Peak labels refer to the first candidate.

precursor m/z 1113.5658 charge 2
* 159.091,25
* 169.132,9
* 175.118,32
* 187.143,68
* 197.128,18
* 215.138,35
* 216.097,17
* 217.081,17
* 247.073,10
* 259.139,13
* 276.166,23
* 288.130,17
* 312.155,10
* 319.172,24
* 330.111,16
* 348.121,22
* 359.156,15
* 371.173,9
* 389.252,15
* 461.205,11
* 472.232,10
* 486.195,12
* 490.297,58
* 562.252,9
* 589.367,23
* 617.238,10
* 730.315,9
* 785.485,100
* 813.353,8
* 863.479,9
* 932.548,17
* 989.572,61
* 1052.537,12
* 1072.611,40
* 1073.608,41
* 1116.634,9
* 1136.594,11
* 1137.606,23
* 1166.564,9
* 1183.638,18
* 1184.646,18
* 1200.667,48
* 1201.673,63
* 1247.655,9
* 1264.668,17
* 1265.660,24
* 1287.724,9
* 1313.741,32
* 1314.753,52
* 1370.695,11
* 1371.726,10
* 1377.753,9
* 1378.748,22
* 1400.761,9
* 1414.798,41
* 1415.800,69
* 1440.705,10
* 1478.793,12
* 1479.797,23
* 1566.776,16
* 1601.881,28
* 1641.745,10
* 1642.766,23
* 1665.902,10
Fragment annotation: 159.091 = imm W; 175.118 = y1; 187.143 = a2; 197.128 = b2-18; 215.138 = b2; 259.139 = y2-17; 276.166 = y2; 330.111 = internal MDT-18; 348.121 = internal MDT; 389.252 = y3; 461.205 = b4; 490.297 = y4; 562.252 = b5; 589.367 = y5; 730.315 = b6-18; 785.485 = y7; 932.548 = y8; 989.572 = y9; 1072.611 = y10-64; 1073.608 = y10-64 isotope; 1200.667 = y11-64; 1201.673 = y11-64 isotope; 1247.655 = y11-17; 1264.668 = y11; 1377.753 = y12; 1414.798 = y13-64; 1415.800 = y13-64 isotope; 1478.793 = y13
First choice: TIMDTWTLQM[Oxidation]GFPVVTITR
Assignment confidence: very high, 99%
Not ruled out: nothing close
Formula: C100H160N24O29S2; Precursor error: -2.4 ppm; Bonds covered: 14 of 18; Measured neutral mass: 2225.117 Da

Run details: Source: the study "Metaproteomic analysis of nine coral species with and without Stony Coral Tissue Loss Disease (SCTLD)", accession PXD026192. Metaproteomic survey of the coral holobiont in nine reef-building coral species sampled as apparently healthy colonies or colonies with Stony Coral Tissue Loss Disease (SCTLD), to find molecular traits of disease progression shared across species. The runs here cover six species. Sample conditions: organism: Dichocoenia stokesii; material: coral nubbin (tissue with skeleton). The proteins underwent trypsin digestion. For these measurements the instrument was Orbitrap Fusion Lumos.